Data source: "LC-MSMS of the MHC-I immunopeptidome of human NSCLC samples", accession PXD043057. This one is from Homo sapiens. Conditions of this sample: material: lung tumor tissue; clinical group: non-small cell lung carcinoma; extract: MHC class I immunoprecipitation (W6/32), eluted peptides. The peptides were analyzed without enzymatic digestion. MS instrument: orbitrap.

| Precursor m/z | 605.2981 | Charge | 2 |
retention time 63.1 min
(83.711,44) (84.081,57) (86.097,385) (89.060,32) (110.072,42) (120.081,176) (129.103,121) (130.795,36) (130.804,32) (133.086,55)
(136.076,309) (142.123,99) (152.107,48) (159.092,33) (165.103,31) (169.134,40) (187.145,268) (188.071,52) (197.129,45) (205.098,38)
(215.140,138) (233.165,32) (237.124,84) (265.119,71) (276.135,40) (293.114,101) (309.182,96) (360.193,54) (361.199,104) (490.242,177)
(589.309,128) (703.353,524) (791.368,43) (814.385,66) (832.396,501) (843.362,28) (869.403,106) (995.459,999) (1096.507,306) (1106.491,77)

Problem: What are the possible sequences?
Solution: LTYENVERW (0.99)

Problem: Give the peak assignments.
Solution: 205.098 y1 +W; 361.199 y2 +R; 490.242 y3 +E; 589.309 y4 +V; 703.353 y5 +N; 832.396 y6 +E; 995.459 y7 +Y; 1096.507 y8 +T; 215.140 b2 +LT; 814.385 y6-H2O; 197.129 b2-H2O; 360.193 b3-H2O; 187.145 a2; 237.124 int TY-CO; 265.119 int TY; 293.114 int YE; 86.097 immonium L/I; 136.076 immonium Y; 159.092 immonium W